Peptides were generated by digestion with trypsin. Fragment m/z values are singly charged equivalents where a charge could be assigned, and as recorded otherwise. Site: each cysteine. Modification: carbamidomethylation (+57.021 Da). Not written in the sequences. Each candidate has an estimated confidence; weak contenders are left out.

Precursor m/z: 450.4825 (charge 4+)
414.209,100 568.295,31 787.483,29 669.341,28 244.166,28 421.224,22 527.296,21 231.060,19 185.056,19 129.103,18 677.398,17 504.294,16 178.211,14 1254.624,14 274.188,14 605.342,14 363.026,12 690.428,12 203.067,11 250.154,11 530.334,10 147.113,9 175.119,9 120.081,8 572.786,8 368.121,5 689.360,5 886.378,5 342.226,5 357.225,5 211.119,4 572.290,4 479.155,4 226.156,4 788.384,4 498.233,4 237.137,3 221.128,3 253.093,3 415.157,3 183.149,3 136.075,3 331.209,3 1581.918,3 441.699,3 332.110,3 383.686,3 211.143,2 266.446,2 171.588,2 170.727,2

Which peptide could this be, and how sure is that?
ARADIEDDHVFGTKPK
Reliability: 99%

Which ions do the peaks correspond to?
120.081 (F immonium) | 129.103 (y1-18) | 147.113 (y1) | 211.119 (b2-17) | 226.156 (y2-18) | 244.166 (y2) | 368.121 (int. DDH) | 414.209 (b4) | 527.296 (b5) | 530.334 (y5) | 572.290 (y10^2) | 677.398 (y6) | 886.378 (b8) | 1254.624 (y11-18)